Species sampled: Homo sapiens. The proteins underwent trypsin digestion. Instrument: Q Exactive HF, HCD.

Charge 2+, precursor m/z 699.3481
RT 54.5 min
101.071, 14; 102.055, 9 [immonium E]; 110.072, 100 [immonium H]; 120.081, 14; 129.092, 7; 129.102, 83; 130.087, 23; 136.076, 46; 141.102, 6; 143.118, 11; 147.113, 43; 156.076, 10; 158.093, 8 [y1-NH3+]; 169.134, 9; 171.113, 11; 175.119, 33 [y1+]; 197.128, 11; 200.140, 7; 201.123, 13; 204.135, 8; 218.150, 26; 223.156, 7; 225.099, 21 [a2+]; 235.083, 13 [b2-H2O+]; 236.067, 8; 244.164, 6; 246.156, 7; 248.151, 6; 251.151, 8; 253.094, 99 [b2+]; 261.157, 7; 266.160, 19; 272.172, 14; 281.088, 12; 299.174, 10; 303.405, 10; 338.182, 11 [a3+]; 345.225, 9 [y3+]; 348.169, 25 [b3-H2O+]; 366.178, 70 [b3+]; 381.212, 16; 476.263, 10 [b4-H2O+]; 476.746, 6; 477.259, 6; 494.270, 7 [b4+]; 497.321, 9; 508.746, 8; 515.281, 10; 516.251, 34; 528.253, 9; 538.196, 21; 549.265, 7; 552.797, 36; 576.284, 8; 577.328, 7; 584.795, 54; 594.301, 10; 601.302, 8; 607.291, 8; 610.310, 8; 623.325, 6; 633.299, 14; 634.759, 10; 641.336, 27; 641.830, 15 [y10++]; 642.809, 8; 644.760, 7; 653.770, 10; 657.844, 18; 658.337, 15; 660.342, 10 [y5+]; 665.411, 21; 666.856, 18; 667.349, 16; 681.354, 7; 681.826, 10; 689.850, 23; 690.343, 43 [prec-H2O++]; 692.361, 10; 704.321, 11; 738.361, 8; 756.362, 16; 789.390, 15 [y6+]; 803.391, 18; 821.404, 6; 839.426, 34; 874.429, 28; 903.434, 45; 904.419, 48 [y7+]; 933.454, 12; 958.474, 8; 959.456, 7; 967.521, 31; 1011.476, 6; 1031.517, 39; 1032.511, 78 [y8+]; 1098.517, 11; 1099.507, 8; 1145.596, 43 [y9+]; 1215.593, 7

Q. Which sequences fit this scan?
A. DHIKDEWEGLR (confidence 0.99)

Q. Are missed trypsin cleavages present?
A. 1, on the C-terminal side of K4.

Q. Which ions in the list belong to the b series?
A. b2, b3 and b4.